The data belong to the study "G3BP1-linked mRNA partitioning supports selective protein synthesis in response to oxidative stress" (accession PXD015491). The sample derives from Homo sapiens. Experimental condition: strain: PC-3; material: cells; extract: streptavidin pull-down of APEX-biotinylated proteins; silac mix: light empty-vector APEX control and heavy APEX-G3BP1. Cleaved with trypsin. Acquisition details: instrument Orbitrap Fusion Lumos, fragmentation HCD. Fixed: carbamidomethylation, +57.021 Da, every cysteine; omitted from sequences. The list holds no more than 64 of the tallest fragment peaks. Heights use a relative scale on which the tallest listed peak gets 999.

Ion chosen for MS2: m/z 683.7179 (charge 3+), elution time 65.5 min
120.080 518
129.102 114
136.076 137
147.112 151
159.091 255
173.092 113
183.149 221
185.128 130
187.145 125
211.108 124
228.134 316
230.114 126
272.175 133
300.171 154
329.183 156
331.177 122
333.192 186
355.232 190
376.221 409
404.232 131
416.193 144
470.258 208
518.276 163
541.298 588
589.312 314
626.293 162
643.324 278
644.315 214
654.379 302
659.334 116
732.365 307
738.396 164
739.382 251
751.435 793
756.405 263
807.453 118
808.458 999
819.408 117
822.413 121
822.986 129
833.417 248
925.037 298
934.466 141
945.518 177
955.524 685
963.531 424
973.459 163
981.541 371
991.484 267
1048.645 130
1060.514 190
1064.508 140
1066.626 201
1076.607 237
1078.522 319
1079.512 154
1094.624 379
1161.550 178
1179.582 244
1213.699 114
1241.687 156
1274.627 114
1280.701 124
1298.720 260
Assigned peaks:
F immonium: 120.080
a(2): 173.092
y(1): 185.128
a(3): 230.114
y(3): 355.232
y(7)^2+: 376.221
y(4): 470.258
y(5): 541.298
y(6): 654.379
y(7): 751.435
y(8): 808.458
y(15)^2+: 822.986
y(17)^2+: 925.037
y(9): 955.524
b(9)-18: 963.531
b(9): 981.541
a(10): 1066.626
b(10)-18: 1076.607
b(10): 1094.624
a(11): 1213.699
b(11): 1241.687
b(12)-18: 1280.701
b(12): 1298.720
Sequence: EAGFLR(+10)PVTIFGPIADVAR(+10) [99%]
Elemental formula: C82[13C]12H149N17[15N]8O25
Protein: Tight junction protein 1 (TJP1, Q07157)
Taxon: Homo sapiens
Stretches of unproven order: E1-A2, G3-F4, L5-T9, V17-A18